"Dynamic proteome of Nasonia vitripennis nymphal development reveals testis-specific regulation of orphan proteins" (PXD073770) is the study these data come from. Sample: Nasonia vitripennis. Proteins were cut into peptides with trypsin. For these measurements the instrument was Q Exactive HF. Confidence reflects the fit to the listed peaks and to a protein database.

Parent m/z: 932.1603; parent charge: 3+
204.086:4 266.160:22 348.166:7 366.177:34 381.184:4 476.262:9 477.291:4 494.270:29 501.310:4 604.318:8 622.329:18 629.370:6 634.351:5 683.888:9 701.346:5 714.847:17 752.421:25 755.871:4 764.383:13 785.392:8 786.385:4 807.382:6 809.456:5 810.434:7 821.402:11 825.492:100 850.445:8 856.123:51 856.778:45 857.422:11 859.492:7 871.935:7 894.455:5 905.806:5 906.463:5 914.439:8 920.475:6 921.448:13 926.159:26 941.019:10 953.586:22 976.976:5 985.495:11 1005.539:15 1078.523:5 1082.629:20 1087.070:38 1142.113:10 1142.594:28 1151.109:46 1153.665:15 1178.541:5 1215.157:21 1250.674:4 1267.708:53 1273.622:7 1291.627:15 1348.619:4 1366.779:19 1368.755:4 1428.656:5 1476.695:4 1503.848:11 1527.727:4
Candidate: LDHKQYEYTIHVNAEKPVQGAVVR [near certain]
Modifications: none
Elemental formula: C125H196N36O37
Theoretical neutral mass: 2793.4562 Da
Matched intensity: 83%
Measured neutral mass: 2793.459 Da
Order taken from the database: L1-D2, P17-V18, G20-R24
Assignments: 266.160 -> int(HK), 348.166 -> b_3-H2O, 366.177 -> b_3, 381.184 -> int(DHK), 476.262 -> b_4-H2O, 494.270 -> b_4, 501.310 -> y_5, 604.318 -> b_5-H2O, 622.329 -> b_5, 629.370 -> y_6, 683.888 -> y_13^2, 714.847 -> b_11^2, 752.421 -> y_14^2, 755.871 -> b_12-NH3^2, 764.383 -> b_12^2, 785.392 -> b_6, 810.434 -> y_21^3, 821.402 -> b_13^2, 825.492 -> y_8, 856.123 -> y_22^3, 859.492 -> y_16^2, 914.439 -> b_7, 921.448 -> b_15^2, 926.159 -> parent-H2O^3, 941.019 -> y_17^2, 953.586 -> y_9, 976.976 -> b_16-NH3^2, 985.495 -> b_16^2, 1005.539 -> y_18^2, 1082.629 -> y_10, 1087.070 -> y_19^2, 1142.594 -> y_20-NH3^2, 1151.109 -> y_20^2, 1153.665 -> y_11, 1178.541 -> b_9, 1215.157 -> y_21^2, 1250.674 -> y_12-NH3, 1267.708 -> y_12, 1273.622 -> b_10-H2O, 1291.627 -> b_10, 1366.779 -> y_13, 1503.848 -> y_14